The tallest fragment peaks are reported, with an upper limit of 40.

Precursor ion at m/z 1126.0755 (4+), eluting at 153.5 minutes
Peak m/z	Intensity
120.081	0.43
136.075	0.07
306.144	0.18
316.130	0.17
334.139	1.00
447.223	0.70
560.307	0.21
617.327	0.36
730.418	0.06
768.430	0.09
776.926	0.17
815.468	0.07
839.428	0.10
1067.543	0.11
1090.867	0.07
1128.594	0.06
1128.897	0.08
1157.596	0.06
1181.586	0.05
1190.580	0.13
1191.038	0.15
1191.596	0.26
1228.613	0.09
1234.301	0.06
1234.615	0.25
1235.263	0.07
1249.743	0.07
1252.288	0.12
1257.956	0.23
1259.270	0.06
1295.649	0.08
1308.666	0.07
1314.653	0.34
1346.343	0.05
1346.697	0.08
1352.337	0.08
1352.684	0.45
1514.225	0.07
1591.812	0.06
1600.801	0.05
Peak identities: 815.468 (y6) | 776.926 (y12^2) | 1190.580 (y18^2) | 1090.867 (y27^3) | 1128.594 (y28^3 +L) | 1157.596 (y29^3 +S) | 1234.301 (y31^3 +ET) | 1257.956 (y32^3 +A) | 1295.649 (y33^3 +L) | 1314.653 (y34^3 +G) | 1352.337 (y35^3 +L) | 334.139 (b3 +(fo)-GTF) | 447.223 (b4 +L) | 560.307 (b5 +L) | 617.327 (b6 +G) | 730.418 (b7 +L) | 768.430 (y12-NH3^2) | 1181.586 (y18-H2O^2) | 1352.684 (y21-NH3^2) | 1591.812 (y26-NH3^2) | 316.130 (b3-H2O) | 306.144 (a3) | 120.081 (imm(F)) | 136.075 (imm(Y))
Possible peptides:
- (fo)-GTFLLGLAETSLAGVANHLLDC(cam)FIYEDQIRPQDREELLR 40%
- anything else 60%
Precursor neutral mass: 4500.273 Da

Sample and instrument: The sample comes from Mus musculus. Sample conditions: genotype: wild type; material: spleen; extract: integral membrane fraction (carbonate-extracted); time: adult. The proteins were cleaved with trypsin.